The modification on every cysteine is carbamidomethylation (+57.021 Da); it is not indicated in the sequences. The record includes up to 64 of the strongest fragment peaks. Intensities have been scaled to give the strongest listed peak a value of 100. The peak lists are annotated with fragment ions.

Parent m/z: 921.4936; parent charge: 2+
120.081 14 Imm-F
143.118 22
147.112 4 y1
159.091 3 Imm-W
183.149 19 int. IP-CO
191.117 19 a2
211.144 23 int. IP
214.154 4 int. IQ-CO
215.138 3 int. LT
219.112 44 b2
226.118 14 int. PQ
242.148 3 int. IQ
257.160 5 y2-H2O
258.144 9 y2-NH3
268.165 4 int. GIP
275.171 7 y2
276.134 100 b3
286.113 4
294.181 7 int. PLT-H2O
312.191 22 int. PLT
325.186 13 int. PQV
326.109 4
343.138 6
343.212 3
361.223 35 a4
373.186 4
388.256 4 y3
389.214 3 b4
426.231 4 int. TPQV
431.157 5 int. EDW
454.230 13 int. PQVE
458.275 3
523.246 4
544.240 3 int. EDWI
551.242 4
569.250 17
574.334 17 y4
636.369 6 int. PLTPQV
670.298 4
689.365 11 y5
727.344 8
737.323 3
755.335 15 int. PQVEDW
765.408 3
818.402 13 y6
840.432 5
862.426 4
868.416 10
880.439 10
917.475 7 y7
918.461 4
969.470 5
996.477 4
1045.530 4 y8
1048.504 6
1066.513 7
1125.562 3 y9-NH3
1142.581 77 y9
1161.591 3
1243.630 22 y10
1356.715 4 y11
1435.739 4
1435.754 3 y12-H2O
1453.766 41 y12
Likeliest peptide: FAGIPLTPQVEDWIQK, very high
Share of listed intensity explained: 80% | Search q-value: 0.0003 | Observed mass: 1840.973 Da

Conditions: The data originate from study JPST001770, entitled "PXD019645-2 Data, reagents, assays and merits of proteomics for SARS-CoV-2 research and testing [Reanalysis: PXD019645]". Cell line proteomes, deep-scale with peptide fractionation; LC-MS/MS on an Orbitrap Fusion Lumos; reanalysed with MaxQuant. Enzymatic digestion was performed using trypsin. Acquired on Orbitrap Fusion Lumos.